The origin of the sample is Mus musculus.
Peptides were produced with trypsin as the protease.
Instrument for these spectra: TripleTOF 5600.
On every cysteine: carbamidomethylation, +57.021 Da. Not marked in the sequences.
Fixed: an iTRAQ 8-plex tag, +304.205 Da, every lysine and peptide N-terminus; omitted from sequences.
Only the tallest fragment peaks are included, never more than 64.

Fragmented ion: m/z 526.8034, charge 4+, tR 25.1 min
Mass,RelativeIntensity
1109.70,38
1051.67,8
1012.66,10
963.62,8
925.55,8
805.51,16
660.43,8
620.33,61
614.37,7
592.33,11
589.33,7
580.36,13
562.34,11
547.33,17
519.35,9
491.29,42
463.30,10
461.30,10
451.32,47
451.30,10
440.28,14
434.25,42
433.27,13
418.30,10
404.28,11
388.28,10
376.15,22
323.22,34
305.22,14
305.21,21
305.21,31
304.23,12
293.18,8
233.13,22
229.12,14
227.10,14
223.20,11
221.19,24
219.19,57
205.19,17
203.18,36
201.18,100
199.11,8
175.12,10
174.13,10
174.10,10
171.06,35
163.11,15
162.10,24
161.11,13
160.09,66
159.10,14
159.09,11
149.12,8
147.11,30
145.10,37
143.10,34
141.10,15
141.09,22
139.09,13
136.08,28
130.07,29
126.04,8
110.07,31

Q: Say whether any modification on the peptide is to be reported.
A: No modification to report.

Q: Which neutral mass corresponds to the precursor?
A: With 1.00728 as the proton mass, (m/z − 1.00728) × 4 = 2103.184 Da.

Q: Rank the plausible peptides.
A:
* WEPYDPEKK 90%

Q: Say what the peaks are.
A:
y_1: 451.32
y_3: 1012.66
y_4: 1109.70
b_1: 491.29
b_2: 620.33
a_1: 463.30
a_2: 592.33
imm(Y): 136.08
imm(W): 159.09
cleaved tag: 305.21

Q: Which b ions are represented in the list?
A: b1 and b2.

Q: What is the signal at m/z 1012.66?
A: Identity of m/z 1012.66: y_3 - the last 3 residues (EKK), charge 1+.

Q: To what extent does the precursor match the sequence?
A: Against the calculated m/z of 526.8015, the error is +3.6 ppm.